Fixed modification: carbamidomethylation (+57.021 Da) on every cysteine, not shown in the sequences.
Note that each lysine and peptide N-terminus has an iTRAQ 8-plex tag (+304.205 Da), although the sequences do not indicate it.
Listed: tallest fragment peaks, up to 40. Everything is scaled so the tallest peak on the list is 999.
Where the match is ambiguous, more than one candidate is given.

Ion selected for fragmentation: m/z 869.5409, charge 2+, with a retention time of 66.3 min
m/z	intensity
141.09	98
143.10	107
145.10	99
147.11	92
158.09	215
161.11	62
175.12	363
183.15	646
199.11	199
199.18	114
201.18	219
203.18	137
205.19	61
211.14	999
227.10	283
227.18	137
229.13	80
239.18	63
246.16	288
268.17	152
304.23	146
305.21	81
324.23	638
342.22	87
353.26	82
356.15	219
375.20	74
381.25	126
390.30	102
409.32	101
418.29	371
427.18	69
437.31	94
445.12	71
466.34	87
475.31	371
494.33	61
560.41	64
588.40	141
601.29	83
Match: LGLPLLLLPEEAR [high]
Mods: only the fixed ones
Matched intensity: 47%
Protein match: tRNA-splicing endonuclease subunit Sen34 (Tsen34, A0ABK0L8H2)
Protein positions: 63-75
Measured neutral mass: 1737.067 Da
Assigned peaks:
- y1+, 175.12
- y2+, 246.16
- y3+, 375.20
- y5+, 601.29
- b1+, 418.29
- b2+, 475.31
- b3+, 588.40
- y1-NH3+, 158.09
- y2-NH3+, 229.13
- a1+, 390.30
- a3+, 560.41
- int GLP, 268.17
- int LPL, 324.23
- int PEE, 356.15
- int GLPL, 381.25
- int PEEA, 427.18
- int LPLL, 437.31
- cleaved tag, 305.21

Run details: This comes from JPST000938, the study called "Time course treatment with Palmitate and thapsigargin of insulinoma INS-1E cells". The biological material was derived from Rattus rattus. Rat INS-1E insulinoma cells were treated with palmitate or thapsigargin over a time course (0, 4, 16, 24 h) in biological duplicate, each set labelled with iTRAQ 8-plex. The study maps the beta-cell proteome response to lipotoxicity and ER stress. Proteins digested, iTRAQ 8-plex labelled, pooled, fractionated by liquid chromatography (fractions each run separately), analysed by LC-MS/MS on LTQ Orbitrap Velos. Conditions of this sample: material: INS-1E insulinoma cells; strain: INS-1E. Proteolysis was carried out with trypsin. Instrument: LTQ Orbitrap Velos (fragmentation by HCD).